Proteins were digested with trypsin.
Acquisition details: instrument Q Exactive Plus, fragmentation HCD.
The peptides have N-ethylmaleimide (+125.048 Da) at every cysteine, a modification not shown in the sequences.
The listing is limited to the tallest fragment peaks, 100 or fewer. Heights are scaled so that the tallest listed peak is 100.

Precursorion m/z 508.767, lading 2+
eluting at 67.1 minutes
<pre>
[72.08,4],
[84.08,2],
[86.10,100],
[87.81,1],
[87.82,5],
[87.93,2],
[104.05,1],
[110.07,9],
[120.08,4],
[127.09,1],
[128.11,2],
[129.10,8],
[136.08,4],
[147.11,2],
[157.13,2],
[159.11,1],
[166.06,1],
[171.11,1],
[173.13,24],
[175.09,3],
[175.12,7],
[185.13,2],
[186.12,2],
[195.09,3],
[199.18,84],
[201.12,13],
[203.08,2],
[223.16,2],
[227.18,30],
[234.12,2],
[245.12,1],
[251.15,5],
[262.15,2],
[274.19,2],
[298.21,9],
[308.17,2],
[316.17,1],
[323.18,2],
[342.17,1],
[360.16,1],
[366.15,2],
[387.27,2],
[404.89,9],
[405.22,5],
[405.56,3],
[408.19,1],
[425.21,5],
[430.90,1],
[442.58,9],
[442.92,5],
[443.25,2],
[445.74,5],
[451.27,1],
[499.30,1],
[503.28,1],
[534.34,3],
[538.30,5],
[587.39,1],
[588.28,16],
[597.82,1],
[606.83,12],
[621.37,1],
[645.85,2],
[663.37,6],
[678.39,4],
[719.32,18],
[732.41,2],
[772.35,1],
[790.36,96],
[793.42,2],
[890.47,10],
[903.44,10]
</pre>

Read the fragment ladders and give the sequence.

The 2+ precursor ion, m/z 508.767, has neutral mass 1015.519 Da.

The y ladder begins at 19.018 (water plus a proton) and is read from the C-terminus:
y1 175.12: +156.10 = R
y2 262.15: +87.03 = S
y3 425.21: +163.06 = Y
y4 588.28: +163.07 = Y
y5 719.32: +131.04 = M
y6 790.36: +71.04 = A
y7 903.44: +113.08 = L/I
How far from the last y ion to MH+? 113.09 = L/I

b series, N-terminal residue first, counted from a proton (1.007):
b2 227.18: +226.17 = maybe L/I + L/I
b3 298.21: +71.03 = A

The peptide assignment is IIAMYYSR, for which the calculated mass is 1015.516 Da. Telling L from I takes more than these masses.

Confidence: 0.99
Assignments: immonium L/I at 86.10; y6 at 790.36; a2 at 199.18; b2 at 227.18; y5 at 719.32; y4 at 588.28; y7 at 903.44; b3 at 298.21; y1 at 175.12; y3 at 425.21; immonium Y at 136.08; int(AM-CO) at 175.09; int(IA) at 185.13; int(AMY) at 366.15; y2 at 262.15; int(AM) at 203.08; int(IA-CO) at 157.13; y5²⁺ at 360.16; y2-NH3 at 245.12; y3-NH3 at 408.19; int(IAM) at 316.17; y6-H2O at 772.35; immonium M at 104.05
Further peaks fit a co-eluting peptide: SILHGKPDGSFLVR, 3+, precursor 509.29. Ions: b2 at 201.12; y2 at 274.19; y3 at 387.27; b4 at 451.27; y4 at 534.34; y5 at 621.37; y6 at 678.39; y7 at 793.42; y8 at 890.47